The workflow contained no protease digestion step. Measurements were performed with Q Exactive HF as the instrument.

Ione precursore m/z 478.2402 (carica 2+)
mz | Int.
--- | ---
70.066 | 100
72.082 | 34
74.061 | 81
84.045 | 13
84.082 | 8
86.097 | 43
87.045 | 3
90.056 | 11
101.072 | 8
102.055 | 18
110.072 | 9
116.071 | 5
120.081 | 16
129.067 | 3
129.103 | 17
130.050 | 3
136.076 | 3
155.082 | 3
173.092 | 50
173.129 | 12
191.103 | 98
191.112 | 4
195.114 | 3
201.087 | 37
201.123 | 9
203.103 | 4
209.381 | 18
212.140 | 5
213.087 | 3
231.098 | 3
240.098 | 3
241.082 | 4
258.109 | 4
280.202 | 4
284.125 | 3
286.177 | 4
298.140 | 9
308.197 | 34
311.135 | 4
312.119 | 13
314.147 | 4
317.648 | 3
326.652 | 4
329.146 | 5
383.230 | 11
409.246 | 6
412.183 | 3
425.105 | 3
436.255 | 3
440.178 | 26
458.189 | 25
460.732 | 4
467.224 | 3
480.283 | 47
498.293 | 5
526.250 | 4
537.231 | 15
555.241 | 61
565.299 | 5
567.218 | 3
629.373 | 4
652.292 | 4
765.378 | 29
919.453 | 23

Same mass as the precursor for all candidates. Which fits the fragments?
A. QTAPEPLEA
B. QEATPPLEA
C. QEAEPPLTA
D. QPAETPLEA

C
Matched b and y ions: 1 for A, 3 for B, 9 for C and 1 for D.

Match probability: 0.99
Peak identities:
- 70.07: Imm-P
- 74.06: Imm-T
- 84.05: Imm-E-18
- 86.10: Imm-L/I
- 90.06: y1
- 101.07: a1
- 102.06: Imm-E
- 173.09: y2-18
- 191.10: y2
- 195.11: PP internal
- 201.09: EA internal
- 240.10: b2-18
- 241.08: b2-17
- 258.11: b2
- 286.18: y3-18
- 298.14: AEP internal
- 308.20: PPL internal
- 311.14: b3-18
- 312.12: b3-17
- 329.15: b3
- 383.23: y4-18
- 409.25: PPLT internal
- 440.18: b4-18
- 458.19: b4
- 480.28: y5-18
- 498.29: y5
- 537.23: b5-18
- 555.24: b5
- 652.29: b6
- 765.38: b7